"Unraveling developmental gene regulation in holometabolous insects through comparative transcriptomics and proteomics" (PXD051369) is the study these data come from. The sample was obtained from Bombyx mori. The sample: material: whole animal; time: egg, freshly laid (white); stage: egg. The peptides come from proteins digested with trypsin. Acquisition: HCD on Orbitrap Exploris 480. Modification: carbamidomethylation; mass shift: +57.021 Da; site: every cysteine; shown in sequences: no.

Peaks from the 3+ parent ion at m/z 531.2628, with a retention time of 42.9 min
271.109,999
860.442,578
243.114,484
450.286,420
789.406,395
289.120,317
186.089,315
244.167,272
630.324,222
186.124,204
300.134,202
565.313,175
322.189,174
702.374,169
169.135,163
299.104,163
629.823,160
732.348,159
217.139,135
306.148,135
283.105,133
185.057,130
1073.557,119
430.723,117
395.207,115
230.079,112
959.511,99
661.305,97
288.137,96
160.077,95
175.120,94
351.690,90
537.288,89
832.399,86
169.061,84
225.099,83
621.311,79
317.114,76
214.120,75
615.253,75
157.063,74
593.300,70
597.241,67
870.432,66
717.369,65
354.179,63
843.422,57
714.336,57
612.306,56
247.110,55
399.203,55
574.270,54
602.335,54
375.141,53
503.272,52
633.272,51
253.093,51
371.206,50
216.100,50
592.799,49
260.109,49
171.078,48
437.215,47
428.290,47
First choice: [+42.0106]-QYGQNVASHDFRK
Posterior probability: 0.85
Other candidates: something unlisted (0.15)
Modified residues: acetylation on the N-terminus; Mass error: +7.9 ppm; Share of listed intensity explained: 41%; Backbone bonds with an ion: 9 of 12; Source protein: Egg-specific protein (693022, Q17219); Observed mass: 1590.767 Da; Residues the ladder does not order: G3-Q4, F11-K13
Peak labels:
171.078	b1
300.134	int(GQN)
306.148	a2
317.114	b2-NH3
351.690	y5(2+)
395.207	y6(2+)
399.203	int(GQNV)
430.723	y7(2+)
450.286	y3
537.288	y9(2+)
565.313	y4
592.799	y10-NH3(2+)
593.300	y10-NH3(2+) iso1
615.253	b5-H2O
621.311	y11-NH3(2+)
629.823	y11(2+)
630.324	y11(2+) iso1
633.272	b5
702.374	y5
714.336	b12-H2O(2+)
789.406	y6
843.422	y7-NH3
860.442	y7
959.511	y8
1073.557	y9